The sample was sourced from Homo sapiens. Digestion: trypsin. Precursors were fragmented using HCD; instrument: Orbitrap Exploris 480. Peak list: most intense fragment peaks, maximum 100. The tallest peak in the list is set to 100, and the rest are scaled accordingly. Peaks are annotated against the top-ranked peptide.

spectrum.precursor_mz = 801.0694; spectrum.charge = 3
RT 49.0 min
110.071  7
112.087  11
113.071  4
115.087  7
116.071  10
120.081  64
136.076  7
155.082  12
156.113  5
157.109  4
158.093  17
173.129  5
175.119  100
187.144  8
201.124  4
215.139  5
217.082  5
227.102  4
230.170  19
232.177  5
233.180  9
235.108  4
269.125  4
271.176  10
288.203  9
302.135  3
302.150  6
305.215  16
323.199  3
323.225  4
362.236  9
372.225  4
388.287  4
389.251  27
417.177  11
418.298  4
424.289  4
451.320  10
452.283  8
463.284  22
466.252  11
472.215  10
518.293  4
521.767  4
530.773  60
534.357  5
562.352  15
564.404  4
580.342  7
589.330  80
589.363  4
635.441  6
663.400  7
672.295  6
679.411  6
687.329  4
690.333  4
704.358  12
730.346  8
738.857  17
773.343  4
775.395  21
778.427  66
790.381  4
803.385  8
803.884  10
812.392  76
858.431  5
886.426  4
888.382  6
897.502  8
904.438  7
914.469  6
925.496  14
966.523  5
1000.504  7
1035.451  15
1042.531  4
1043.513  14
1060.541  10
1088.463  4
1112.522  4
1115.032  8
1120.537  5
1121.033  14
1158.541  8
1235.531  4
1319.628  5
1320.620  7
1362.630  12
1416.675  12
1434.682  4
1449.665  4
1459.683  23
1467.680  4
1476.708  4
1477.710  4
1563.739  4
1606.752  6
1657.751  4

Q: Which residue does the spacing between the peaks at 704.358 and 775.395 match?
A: With a residue mass of 71.037, alanine (A) matches the gap of 71.037.

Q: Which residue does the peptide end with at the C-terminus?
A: Arginine (R).

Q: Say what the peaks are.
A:
immonium R-NH3 112.087
immonium F 120.081
internal PG 155.082
y1-H2O 157.109
y1-NH3 158.093
internal TV-CO 173.129
y1 175.119
internal TL-CO 187.144
internal TV 201.124
internal TL 215.139
internal TD 217.082
y2-NH3 271.176
y2 288.203
internal AET 302.135
internal FPG 302.150
cleaved tag 305.215
b1 362.236
y3-NH3 372.225
y3 389.251
internal DFPG 417.177
b2 463.284
y8(2+) 466.252
internal DERA 472.215
y4 518.293
y9-H2O(2+) 521.767
y9(2+) 530.773
a3 534.357
b3 562.352
y5 589.330
b4 663.400
y6-NH3 687.329
y12(2+) 690.333
y6 704.358
y13-NH3(2+) 730.346
y13(2+) 738.857
y7 775.395
b5 778.427
y14-H2O(2+) 803.385
y14-NH3(2+) 803.884
y14(2+) 812.392
a6 897.502
y8-NH3 914.469
b6 925.496
y9-H2O 1042.531
y9-NH3 1043.513
y9 1060.541
y10-NH3 1158.541
y12-NH3 1362.630
y13-NH3 1459.683
y13 1476.708
y13 isotope 1477.710
y14-NH3 1606.752

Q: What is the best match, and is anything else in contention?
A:
* (+304.21)-GTVTDFPGFDERADAETLR: 0.99

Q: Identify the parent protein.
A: Annexin A5 (ANXA5, P08758), residues 7 to 25.

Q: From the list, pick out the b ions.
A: b1, b2, b3, b4, b5 and b6.

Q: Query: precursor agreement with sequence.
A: By calculation the m/z is 801.0700, which means an error of -0.8 ppm.